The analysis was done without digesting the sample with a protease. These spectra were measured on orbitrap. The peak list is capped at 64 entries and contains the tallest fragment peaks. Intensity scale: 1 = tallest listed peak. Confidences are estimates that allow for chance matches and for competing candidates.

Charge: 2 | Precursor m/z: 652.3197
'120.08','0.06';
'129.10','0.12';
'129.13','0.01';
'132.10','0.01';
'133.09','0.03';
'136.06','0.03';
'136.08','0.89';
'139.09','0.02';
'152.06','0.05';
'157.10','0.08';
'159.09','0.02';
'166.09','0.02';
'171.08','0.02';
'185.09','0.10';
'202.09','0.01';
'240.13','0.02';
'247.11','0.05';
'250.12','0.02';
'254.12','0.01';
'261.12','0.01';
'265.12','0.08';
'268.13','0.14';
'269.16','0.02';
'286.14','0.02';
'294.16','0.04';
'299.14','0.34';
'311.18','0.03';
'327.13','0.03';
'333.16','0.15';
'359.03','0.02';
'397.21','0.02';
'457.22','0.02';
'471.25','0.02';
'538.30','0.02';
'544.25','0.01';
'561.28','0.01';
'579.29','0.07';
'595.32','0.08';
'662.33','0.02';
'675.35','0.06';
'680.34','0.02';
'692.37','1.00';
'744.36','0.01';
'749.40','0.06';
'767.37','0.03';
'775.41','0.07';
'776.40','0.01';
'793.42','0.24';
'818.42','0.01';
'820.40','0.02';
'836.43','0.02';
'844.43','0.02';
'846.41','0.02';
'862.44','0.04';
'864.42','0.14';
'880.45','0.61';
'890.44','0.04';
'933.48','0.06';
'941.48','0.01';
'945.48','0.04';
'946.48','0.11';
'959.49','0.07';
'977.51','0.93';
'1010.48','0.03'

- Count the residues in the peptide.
  11 amino acid residues.

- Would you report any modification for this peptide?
  No modifications to list.

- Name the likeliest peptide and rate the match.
  YYPSTPGRYSI
Estimated confidence: almost certain, 99%

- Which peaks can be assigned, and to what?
  132.10 = y_1 | 136.08 = immonium Y | 157.10 = int PS-CO | 185.09 = int PS | 261.12 = int YP | 268.13 = int PST-H2O | 286.14 = int PST | 299.14 = a_2 | 311.18 = int PGR | 327.13 = b_2 | 397.21 = y_7^2 | 538.30 = y_4 | 561.28 = int PGRYS | 595.32 = y_5 | 675.35 = y_6-NH3 | 692.37 = y_6 | 775.41 = y_7-H2O | 776.40 = y_7-NH3 | 793.42 = y_7 | 862.44 = y_8-H2O | 880.45 = y_8 | 959.49 = y_9-H2O | 977.51 = y_9

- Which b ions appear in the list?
  b2.

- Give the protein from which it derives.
  Filamin-B (FLNB, O75369), residues 515 to 525.